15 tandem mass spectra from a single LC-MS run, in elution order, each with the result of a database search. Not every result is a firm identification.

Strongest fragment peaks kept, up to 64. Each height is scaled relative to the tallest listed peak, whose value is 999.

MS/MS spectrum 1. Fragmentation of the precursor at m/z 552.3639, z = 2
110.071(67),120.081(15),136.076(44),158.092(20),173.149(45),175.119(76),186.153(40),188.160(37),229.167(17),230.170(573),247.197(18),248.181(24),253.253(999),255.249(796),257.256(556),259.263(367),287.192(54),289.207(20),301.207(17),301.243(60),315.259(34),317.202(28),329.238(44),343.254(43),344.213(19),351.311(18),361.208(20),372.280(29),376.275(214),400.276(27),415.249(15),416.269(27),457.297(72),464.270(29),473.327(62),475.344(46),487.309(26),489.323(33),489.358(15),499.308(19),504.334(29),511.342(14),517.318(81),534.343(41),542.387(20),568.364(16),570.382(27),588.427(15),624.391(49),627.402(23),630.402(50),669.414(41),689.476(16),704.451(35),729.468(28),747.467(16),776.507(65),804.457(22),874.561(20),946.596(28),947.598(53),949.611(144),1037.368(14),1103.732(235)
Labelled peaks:
376.275: y(1)+ +K(tmt)
534.343: y(3)+ +GT
704.451: y(5)+ +GI
287.192: b(1)+ +(tmt)-G
400.276: b(2)+ +L
457.297: b(3)+ +G
570.382: b(4)+ +I
627.402: b(5)+ +G
517.318: y(3)-NH3+
630.402: y(4)-NH3+
344.213: y(5)-NH3++
372.280: a(2)+
542.387: a(4)+
230.170: cleaved tag
Proposed peptide: (tmt)-GLGIGTK(tmt)
Probability: 90%

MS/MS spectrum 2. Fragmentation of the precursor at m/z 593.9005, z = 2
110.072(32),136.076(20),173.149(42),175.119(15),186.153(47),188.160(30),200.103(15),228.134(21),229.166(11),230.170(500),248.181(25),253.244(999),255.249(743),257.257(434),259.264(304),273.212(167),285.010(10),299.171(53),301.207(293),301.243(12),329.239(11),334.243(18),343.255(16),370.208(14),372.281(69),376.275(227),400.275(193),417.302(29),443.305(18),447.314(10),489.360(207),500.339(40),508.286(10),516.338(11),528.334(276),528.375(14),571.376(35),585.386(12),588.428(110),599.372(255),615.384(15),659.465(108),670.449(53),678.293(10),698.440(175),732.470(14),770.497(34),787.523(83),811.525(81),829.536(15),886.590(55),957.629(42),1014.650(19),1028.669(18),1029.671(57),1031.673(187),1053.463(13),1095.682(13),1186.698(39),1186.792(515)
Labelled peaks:
376.275: y(1)+ +K(tmt)
489.360: y(2)+ +L
588.428: y(3)+ +V
659.465: y(4)+ +A
787.523: y(5)+ +Q
886.590: y(6)+ +V
301.207: b(1)+ +(tmt)-A
400.275: b(2)+ +V
528.334: b(3)+ +Q
599.372: b(4)+ +A
698.440: b(5)+ +V
811.525: b(6)+ +L
770.497: y(5)-NH3+
273.212: a(1)+
372.281: a(2)+
500.339: a(3)+
571.376: a(4)+
670.449: a(5)+
585.386: precursor-NH3++
1186.792: precursor+
299.171: int(VQA)
230.170: cleaved tag
Proposed peptide: (tmt)-AVQAVLK(tmt)
Probability: 99%

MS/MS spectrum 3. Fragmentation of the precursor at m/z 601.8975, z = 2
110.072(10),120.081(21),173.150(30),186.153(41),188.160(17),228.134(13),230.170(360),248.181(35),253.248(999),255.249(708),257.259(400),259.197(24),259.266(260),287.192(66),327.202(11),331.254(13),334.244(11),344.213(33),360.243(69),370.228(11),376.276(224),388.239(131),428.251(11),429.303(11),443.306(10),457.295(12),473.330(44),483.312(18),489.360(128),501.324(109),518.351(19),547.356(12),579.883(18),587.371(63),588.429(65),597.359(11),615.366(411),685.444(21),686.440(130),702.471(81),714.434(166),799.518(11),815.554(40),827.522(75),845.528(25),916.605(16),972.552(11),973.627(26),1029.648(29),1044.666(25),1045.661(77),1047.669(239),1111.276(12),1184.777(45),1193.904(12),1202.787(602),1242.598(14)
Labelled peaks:
376.276: y(1)+ +K(tmt)
489.360: y(2)+ +L
588.429: y(3)+ +V
702.471: y(4)+ +N
815.554: y(5)+ +L
916.605: y(6)+ +T
287.192: b(1)+ +(tmt)-G
388.239: b(2)+ +T
501.324: b(3)+ +L
615.366: b(4)+ +N
714.434: b(5)+ +V
827.522: b(6)+ +L
685.444: y(4)-NH3+
370.228: b(2)-H2O+
483.312: b(3)-H2O+
597.359: b(4)-H2O+
259.197: a(1)+
360.243: a(2)+
473.330: a(3)+
587.371: a(4)+
686.440: a(5)+
799.518: a(6)+
1202.787: precursor+
327.202: int(LNV)
428.251: int(TLNV)
230.170: cleaved tag
Proposed peptide: (tmt)-GTLNVLK(tmt)
Probability: 99%

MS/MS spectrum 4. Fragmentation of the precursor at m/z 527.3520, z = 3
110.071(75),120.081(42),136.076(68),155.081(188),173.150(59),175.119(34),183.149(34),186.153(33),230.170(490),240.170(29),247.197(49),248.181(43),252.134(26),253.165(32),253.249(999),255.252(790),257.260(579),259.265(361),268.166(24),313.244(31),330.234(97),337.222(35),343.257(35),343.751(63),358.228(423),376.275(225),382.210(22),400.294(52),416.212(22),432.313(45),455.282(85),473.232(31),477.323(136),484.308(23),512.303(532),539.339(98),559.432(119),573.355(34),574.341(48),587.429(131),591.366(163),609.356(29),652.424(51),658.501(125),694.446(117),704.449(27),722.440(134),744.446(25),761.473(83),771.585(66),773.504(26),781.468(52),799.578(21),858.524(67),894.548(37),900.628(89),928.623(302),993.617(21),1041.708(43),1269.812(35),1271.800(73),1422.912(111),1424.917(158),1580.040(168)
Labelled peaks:
376.275: y(1)+ +K(tmt)
539.339: y(2)+ +Y
652.424: y(3)+ +L
781.468: y(4)+ +E
894.548: y(5)+ +L
993.617: y(6)+ +V
587.429: b(1)+ +(tmt)-K(tmt)
343.751: b(2)++ +V
799.578: b(3)+ +L
400.294: b(3)++
928.623: b(4)+ +E
1041.708: b(5)+ +L
559.432: a(1)+
658.501: a(2)+
771.585: a(3)+
900.628: a(4)+
1580.040: precursor+
136.076: Y immonium
230.170: cleaved tag
Proposed peptide: (tmt)-K(tmt)VLELYK(tmt)
Probability: 99%
Apparently also in the isolation window: (tmt)-QPGPIPGLNTK(tmt) (3+, m/z 527.32): b(2)+ 455.282, y(2)+ 477.323, b(3)+ 512.303, y(3)+ 591.366, b(4)+ 609.356, y(4)+ 704.449, b(5)+ 722.440, y(5)+ 761.473, y(6)+ 858.524

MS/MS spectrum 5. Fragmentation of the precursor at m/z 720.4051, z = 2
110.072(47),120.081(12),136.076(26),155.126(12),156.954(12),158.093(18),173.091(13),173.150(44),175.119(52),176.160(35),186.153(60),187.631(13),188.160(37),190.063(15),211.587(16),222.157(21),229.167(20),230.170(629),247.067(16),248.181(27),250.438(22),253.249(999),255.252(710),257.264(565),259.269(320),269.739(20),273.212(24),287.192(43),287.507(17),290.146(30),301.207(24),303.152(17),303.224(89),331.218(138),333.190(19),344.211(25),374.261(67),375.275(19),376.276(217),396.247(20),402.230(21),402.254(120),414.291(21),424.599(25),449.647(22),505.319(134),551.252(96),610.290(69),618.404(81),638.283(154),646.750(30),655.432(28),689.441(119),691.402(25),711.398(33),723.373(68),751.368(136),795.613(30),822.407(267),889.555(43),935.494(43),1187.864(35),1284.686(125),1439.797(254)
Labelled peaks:
376.276: y(1)+ +K[+229.1629]
505.319: y(2)+ +E
618.404: y(3)+ +I
689.441: y(4)+ +A
889.555: y(6)+ +SL
331.218: b(1)+ +[+229.1629]-T
402.254: b(2)+ +A
551.252: b(3)+ +C[+45.9877]
638.283: b(4)+ +S
751.368: b(5)+ +L
822.407: b(6)+ +A
935.494: b(7)+ +I
303.224: a(1)+
374.261: a(2)+
610.290: a(4)+
723.373: a(5)+
711.398: precursor-H2O++
1439.797: precursor+
230.170: cleaved tag
Proposed peptide: [+229.1629]-TAC[+45.9877]SLAIEK[+229.1629]
Probability: 90%

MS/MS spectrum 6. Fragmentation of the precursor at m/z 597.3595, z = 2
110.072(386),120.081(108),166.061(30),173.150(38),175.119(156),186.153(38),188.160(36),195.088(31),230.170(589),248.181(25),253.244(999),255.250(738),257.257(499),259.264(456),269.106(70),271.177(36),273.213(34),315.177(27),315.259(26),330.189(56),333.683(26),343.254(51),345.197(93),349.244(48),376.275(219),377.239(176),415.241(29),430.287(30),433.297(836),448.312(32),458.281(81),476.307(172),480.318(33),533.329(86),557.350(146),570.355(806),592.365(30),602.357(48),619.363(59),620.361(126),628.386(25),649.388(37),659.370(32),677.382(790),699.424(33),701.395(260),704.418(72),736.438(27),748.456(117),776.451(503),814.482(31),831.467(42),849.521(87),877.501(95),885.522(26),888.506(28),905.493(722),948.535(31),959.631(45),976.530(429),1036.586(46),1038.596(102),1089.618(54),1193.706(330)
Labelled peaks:
175.119: y(1)+ +R
736.438: y(6)+
849.521: y(7)+ +L
345.197: b(1)+ +(tmt)-D
458.281: b(2)+ +L
557.350: b(3)+ +V
704.418: b(4)+ +F
271.177: y(2)-NH3+
888.506: b(6)-H2O+
430.287: a(2)+
1193.706: precursor+
120.081: F immonium
230.170: cleaved tag
Proposed peptide: (tmt)-DLVFTTIR
Probability: 90%
Apparently also in the isolation window: (tmt)-FVGSGVEAIMHGK(tmt) (3+, m/z 597.34): y(1)+ 376.275, y(2)+ 433.297, b(2)+ 476.307, b(3)+ 533.329, y(3)+ 570.355, b(4)+ 620.361, b(5)+ 677.382, y(4)+ 701.395, b(6)+ 776.451, y(5)+ 814.482, y(6)+ 885.522, b(7)+ 905.493, b(8)+ 976.530, b(9)+ 1089.618

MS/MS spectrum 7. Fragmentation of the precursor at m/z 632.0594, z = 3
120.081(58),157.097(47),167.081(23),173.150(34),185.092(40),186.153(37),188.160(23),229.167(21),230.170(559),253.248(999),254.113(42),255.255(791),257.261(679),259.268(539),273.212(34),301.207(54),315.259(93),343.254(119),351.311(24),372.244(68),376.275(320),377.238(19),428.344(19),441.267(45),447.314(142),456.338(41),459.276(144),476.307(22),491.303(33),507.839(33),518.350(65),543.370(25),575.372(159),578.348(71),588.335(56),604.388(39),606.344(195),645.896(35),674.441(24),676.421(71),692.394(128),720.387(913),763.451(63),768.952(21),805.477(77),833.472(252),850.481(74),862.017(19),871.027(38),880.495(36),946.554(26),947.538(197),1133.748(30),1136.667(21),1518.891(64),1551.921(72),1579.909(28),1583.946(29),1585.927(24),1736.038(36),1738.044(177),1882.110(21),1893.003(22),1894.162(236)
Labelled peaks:
376.275: y(1)+ +K(tmt)
491.303: y(2)+ +D
604.388: y(3)+ +L
880.495: y(5)+ +FE
1551.921: y(9)+
343.254: b(1)+ +(tmt)-L
456.338: b(2)+ +L
543.370: b(3)+ +S
507.839: b(5)++ +NK(tmt)
645.896: b(7)++ +FE
1518.891: b(9)+ +LD
315.259: a(1)+
428.344: a(2)+
1894.162: precursor+
120.081: F immonium
230.170: cleaved tag
Proposed peptide: (tmt)-LLSNK(tmt)FELDK(tmt)
Probability: 90%
Apparently also in the isolation window: (tmt)-AASFNIIPSSTGAAK(tmt) (3+, m/z 631.70): b(2)+ 372.244, y(2)+ 447.314, b(3)+ 459.276, y(3)+ 518.350, y(4)+ 575.372, b(4)+ 606.344, y(5)+ 676.421, b(5)+ 720.387, y(6)+ 763.451, b(6)+ 833.472, y(7)+ 850.481, b(7)+ 946.554, y(8)+ 947.538

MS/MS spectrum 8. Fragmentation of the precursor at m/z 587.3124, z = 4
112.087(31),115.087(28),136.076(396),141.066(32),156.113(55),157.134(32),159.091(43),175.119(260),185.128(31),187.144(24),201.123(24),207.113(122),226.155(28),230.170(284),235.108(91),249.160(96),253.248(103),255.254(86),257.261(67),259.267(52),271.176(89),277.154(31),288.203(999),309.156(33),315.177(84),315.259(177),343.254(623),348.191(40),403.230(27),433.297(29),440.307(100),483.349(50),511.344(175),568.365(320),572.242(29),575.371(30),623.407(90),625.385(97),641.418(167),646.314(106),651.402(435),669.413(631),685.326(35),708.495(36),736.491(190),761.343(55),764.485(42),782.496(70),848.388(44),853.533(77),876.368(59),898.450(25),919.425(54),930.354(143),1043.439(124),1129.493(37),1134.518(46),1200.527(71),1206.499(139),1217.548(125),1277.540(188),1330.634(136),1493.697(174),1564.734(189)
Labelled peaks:
175.119: y(1)+ +R
288.203: y(2)+ +L
403.230: y(3)+ +D
646.314: y(5)+ +NE
761.343: y(6)+ +D
876.368: y(7)+ +D
1217.548: y(10)+ +ANR
1330.634: y(11)+ +L
1493.697: y(12)+ +Y
1564.734: y(13)+ +A
343.254: b(1)+ +(tmt)-L
440.307: b(2)+ +P
511.344: b(3)+ +A
568.365: b(4)+ +G
669.413: b(5)+ +T
782.496: b(6)+ +I
853.533: b(7)+ +A
271.176: y(2)-NH3+
1129.493: y(9)-NH3+
1200.527: y(10)-NH3+
651.402: b(5)-H2O+
764.485: b(6)-H2O+
315.259: a(1)+
483.349: a(3)+
641.418: a(5)+
157.134: int(IA-CO)
185.128: int(IA)
207.113: int(AY-CO)
235.108: int(AY)
249.160: int(YL-CO)
277.154: int(YL)
348.191: int(IAY)
112.087: R-NH3 immonium
136.076: Y immonium
230.170: cleaved tag
Proposed peptide: (tmt)-LPAGTIAYLANRDDNEDLR
Probability: 99%

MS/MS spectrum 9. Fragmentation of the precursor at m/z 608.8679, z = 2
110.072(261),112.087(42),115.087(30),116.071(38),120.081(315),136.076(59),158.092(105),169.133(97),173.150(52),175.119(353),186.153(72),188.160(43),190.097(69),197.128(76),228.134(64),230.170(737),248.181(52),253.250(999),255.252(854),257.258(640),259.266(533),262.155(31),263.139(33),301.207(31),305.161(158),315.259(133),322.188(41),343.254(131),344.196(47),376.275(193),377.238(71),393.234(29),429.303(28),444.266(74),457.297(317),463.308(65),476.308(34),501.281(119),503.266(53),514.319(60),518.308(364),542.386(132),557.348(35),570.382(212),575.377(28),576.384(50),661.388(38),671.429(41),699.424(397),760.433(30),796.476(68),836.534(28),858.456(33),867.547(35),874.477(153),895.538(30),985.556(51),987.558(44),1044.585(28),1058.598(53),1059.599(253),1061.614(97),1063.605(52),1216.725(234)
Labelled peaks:
175.119: y(1)+ +R
322.188: y(2)+ +F
518.308: y(4)+ +PV
760.433: y(6)+ +IE
874.477: y(7)+ +N
343.254: b(1)+ +(tmt)-L
457.297: b(2)+ +N
570.382: b(3)+ +I
699.424: b(4)+ +E
796.476: b(5)+ +P
895.538: b(6)+ +V
158.092: y(1)-NH3+
305.161: y(2)-NH3+
501.281: y(4)-NH3+
315.259: a(1)+
429.303: a(2)+
542.386: a(3)+
671.429: a(4)+
867.547: a(6)+
1216.725: precursor+
344.196: int(PVF)
112.087: R-NH3 immonium
120.081: F immonium
230.170: cleaved tag
Proposed peptide: (tmt)-LNIEPVFR
Probability: 99%

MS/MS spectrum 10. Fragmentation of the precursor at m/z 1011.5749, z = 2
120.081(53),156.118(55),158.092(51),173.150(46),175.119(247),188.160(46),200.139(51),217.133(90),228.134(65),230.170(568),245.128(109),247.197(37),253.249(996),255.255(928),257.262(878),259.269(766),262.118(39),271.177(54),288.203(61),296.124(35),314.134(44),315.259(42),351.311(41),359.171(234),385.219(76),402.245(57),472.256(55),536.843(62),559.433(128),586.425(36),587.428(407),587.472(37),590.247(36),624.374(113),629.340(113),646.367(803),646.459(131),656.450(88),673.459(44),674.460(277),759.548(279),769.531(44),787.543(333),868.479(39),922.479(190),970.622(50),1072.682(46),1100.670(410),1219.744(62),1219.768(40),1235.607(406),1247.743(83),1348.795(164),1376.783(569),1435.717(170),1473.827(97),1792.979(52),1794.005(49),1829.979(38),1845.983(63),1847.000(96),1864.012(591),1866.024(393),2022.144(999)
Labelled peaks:
175.119: y(1)+ +R
288.203: y(2)+ +L
402.245: y(3)+ +N
646.367: y(5)+ +PF
922.479: y(7)+ +FE
1235.607: y(10)+ +PSE
1435.717: y(12)+ +SL
587.428: b(1)+ +(tmt)-K(tmt)
674.460: b(2)+ +S
787.543: b(3)+ +L
1100.670: b(6)+ +PSE
1247.743: b(7)+ +F
624.374: b(7)++
1376.783: b(8)+ +E
1473.827: b(9)+ +P
158.092: y(1)-NH3+
271.177: y(2)-NH3+
385.219: y(3)-NH3+
629.340: y(5)-NH3+
656.450: b(2)-H2O+
769.531: b(3)-H2O+
559.433: a(1)+
646.459: a(2)+
759.548: a(3)+
1072.682: a(6)+
1219.744: a(7)+
1348.795: a(8)+
2022.144: precursor+
296.124: int(PSE-H2O)
314.134: int(PSE)
359.171: int(PFN)
472.256: int(PFNL)
590.247: int(PSEFE)
120.081: F immonium
230.170: cleaved tag
Proposed peptide: (tmt)-K(tmt)SLPSEFEPFNLR
Probability: 99%

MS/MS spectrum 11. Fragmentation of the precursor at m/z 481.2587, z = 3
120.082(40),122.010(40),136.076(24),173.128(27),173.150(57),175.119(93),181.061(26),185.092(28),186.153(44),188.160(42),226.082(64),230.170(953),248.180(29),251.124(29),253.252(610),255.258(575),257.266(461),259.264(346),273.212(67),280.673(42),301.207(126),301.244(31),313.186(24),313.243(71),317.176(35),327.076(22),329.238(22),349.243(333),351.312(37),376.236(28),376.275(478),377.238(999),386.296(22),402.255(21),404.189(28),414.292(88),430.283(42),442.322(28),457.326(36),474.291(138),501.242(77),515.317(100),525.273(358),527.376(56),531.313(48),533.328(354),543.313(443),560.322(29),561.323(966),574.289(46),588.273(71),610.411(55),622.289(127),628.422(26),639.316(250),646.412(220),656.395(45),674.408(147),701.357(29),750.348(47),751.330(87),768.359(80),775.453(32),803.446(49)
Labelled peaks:
376.275: y(1)+ +K[+229.1629]
525.273: y(2)+ +C[+45.9877]
639.316: y(3)+ +N
768.359: y(4)+ +E
377.238: b(1)+ +[+229.1629]-F
474.291: b(2)+ +P
561.323: b(3)+ +S
674.408: b(4)+ +I
803.446: b(5)+ +E
622.289: y(3)-NH3+
750.348: y(4)-H2O+
751.330: y(4)-NH3+
543.313: b(3)-H2O+
656.395: b(4)-H2O+
349.243: a(1)+
533.328: a(3)+
646.412: a(4)+
775.453: a(5)+
185.092: int(PS)
120.082: F immonium
230.170: cleaved tag
Proposed peptide: [+229.1629]-FPSIENC[+45.9877]K[+229.1629]
Probability: 90%

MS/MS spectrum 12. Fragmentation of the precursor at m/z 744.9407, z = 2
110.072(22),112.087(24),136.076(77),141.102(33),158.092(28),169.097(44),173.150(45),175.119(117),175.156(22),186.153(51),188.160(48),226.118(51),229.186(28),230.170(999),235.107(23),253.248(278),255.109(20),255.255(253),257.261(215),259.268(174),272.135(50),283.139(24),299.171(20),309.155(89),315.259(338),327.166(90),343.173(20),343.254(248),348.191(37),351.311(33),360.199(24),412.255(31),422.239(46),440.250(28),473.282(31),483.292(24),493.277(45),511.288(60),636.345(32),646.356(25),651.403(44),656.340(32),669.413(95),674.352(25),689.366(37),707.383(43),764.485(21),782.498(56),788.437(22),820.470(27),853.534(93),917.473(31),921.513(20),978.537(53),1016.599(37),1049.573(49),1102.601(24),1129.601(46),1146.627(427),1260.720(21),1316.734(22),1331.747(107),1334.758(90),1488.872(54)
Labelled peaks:
175.119: y(1)+ +R
360.199: y(3)+ +AN
473.282: y(4)+ +L
636.345: y(5)+ +Y
707.383: y(6)+ +A
820.470: y(7)+ +I
921.513: y(8)+ +T
978.537: y(9)+ +G
1049.573: y(10)+ +A
1146.627: y(11)+ +P
343.254: b(1)+ +(tmt)-L
669.413: b(5)+
782.498: b(6)+ +I
853.534: b(7)+ +A
1016.599: b(8)+ +Y
158.092: y(1)-NH3+
272.135: y(2)-NH3+
343.173: y(3)-NH3+
1129.601: y(11)-NH3+
651.403: b(5)-H2O+
764.485: b(6)-H2O+
315.259: a(1)+
1488.872: precursor+
226.118: int(PAG)
299.171: int(LAN)
327.166: int(PAGT)
348.191: int(IAY)
440.250: int(PAGTI)
511.288: int(PAGTIA)
112.087: R-NH3 immonium
136.076: Y immonium
230.170: cleaved tag
Proposed peptide: (tmt)-LPAGTIAYLANR
Probability: 99%

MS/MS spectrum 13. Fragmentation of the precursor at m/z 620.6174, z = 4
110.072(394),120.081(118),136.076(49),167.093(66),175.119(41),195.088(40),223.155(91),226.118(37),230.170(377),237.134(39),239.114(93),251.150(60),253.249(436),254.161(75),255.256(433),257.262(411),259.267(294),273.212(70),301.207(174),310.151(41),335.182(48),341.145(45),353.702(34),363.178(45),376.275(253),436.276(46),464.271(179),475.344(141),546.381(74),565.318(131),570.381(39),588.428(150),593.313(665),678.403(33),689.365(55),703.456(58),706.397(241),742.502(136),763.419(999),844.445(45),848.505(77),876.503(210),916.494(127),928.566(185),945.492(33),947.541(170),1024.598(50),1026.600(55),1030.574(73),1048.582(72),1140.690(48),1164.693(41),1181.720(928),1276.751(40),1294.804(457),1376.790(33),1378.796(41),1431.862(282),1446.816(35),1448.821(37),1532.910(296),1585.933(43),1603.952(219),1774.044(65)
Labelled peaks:
376.275: y(1)+ +K(tmt)
475.344: y(2)+ +V
588.428: y(3)+ +L
703.456: y(4)+ +D
928.566: y(6)+ +PQ
1181.720: y(8)+ +PR
1294.804: y(9)+ +L
1431.862: y(10)+ +H
1532.910: y(11)+ +T
1603.952: y(12)+ +A
1774.044: y(14)+ +GL
301.207: b(1)+ +(tmt)-A
464.271: b(2)+ +Y
593.313: b(3)+ +E
706.397: b(4)+ +L
763.419: b(5)+ +G
876.503: b(6)+ +L
947.541: b(7)+ +A
1048.582: b(8)+ +T
1164.693: y(8)-NH3+
1585.933: y(12)-H2O+
1030.574: b(8)-H2O+
273.212: a(1)+
436.276: a(2)+
565.318: a(3)+
678.403: a(4)+
848.505: a(6)+
223.155: int(HL-CO)
226.118: int(PQ)
239.114: int(TH)
251.150: int(HL)
254.161: int(PR)
310.151: int(ATH)
341.145: int(PQD)
110.072: H immonium
136.076: Y immonium
230.170: cleaved tag
Proposed peptide: (tmt)-AYELGLATHLPRPQDLVK(tmt)
Probability: 99%

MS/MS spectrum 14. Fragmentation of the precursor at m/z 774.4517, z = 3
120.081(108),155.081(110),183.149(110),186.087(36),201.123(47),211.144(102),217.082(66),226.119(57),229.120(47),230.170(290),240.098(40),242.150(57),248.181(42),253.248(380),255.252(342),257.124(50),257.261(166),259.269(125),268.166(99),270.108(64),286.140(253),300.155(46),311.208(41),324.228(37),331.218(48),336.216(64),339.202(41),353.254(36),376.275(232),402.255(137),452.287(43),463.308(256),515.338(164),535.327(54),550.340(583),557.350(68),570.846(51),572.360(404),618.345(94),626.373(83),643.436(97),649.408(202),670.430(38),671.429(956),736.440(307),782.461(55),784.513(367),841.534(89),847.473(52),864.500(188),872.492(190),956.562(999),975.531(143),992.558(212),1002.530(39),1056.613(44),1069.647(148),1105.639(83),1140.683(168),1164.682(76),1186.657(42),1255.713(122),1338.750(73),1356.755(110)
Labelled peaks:
376.275: y(1)+ +K(tmt)
626.373: y(3)+ +SY
782.461: y(5)+ +GV
557.350: b(3)+ +(tmt)-LDV
670.430: b(4)+ +L
872.492: b(6)+ +SD
1056.613: b(8)+ +LA
230.170: cleaved tag
Proposed peptide: (tmt)-LDVLSDLAEIQLGVSYK(tmt)
Probability: 85%
Runners-up: another sequence or form (15%)
Apparently also in the isolation window: (tmt)-TAIGVLGDLADTLGGAAGPLIQQSVSSK(tmt) (4+, m/z 775.19): b(2)+ 402.255, y(2)+ 463.308, b(3)+ 515.338, y(3)+ 550.340, b(4)+ 572.360, y(4)+ 649.408, b(5)+ 671.429, y(5)+ 736.440, b(6)+ 784.513, b(7)+ 841.534, y(6)+ 864.500, b(8)+ 956.562, y(7)+ 992.558, b(9)+ 1069.647, y(8)+ 1105.639, b(10)+ 1140.683, b(11)+ 1255.713, b(12)+ 1356.755

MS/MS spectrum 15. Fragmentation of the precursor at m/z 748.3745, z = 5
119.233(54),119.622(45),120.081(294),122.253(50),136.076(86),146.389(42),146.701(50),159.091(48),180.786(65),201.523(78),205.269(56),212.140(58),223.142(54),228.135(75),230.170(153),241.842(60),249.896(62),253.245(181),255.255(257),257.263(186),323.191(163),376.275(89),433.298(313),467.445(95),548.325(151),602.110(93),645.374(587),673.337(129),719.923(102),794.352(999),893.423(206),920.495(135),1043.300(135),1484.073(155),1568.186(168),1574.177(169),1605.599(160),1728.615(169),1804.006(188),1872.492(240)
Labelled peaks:
376.275: y(1)+ +K[+229.1629]
433.298: y(2)+ +G
548.325: y(3)+ +D
645.374: y(4)+ +P
323.191: y(4)++
794.352: b(5)+
893.423: b(6)+ +V
228.135: int(VQ)
120.081: F immonium
136.076: Y immonium
230.170: cleaved tag
Proposed peptide: [+229.1629]-NYDGDVQSDFLAQGFGSLGLMTSVLVC[+45.9877]PDGK[+229.1629]
Probability: 60%
Runners-up: another sequence or form (40%)

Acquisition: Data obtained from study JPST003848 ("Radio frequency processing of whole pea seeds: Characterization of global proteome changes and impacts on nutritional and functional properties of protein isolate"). Sample from Lathyrus oleraceus subsp. oleraceus. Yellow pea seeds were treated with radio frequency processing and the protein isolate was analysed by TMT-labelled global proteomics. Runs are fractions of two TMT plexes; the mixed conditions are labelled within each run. The sample: material: seed protein isolate. Proteins were cut into peptides with trypsin. Acquired on Q Exactive.